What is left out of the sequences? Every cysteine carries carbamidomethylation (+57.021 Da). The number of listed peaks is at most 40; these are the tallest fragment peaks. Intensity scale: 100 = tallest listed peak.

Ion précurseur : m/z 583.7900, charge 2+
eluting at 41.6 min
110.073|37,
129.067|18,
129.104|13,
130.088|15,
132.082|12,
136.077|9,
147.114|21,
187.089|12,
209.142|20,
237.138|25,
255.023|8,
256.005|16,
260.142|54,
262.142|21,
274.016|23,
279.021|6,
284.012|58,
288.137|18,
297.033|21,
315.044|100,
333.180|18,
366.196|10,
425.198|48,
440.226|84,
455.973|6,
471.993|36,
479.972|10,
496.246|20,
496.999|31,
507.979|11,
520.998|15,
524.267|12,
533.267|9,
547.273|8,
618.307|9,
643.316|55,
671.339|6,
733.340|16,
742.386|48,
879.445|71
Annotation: [(147.114, "y1"), (262.142, "y2"), (333.180, "y3"), (496.246, "y4"), (643.316, "y5"), (742.386, "y6"), (879.445, "y7"), (440.226, "y7²⁺"), (533.267, "y8²⁺"), (288.137, "b2"), (425.198, "b3"), (524.267, "b4"), (671.339, "b5"), (129.104, "y1-H2O"), (130.088, "y1-NH3"), (260.142, "a2"), (209.142, "int(HV-CO)"), (237.138, "int(HV)"), (547.273, "int(HVFY)"), (110.073, "imm H"), (136.077, "imm Y")]
What it could be:
* TWHVFYADK (99%)
Formula: C57H75N13O14; Monoisotopic mass: 1165.5556 Da; Explained intensity: 59%; Backbone bonds with an ion: 8 of 8; Species: Homo sapiens; Observed mass: 1165.565 Da

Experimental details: In terms of species, the sample is from Homo sapiens. Ions fragmented via HCD.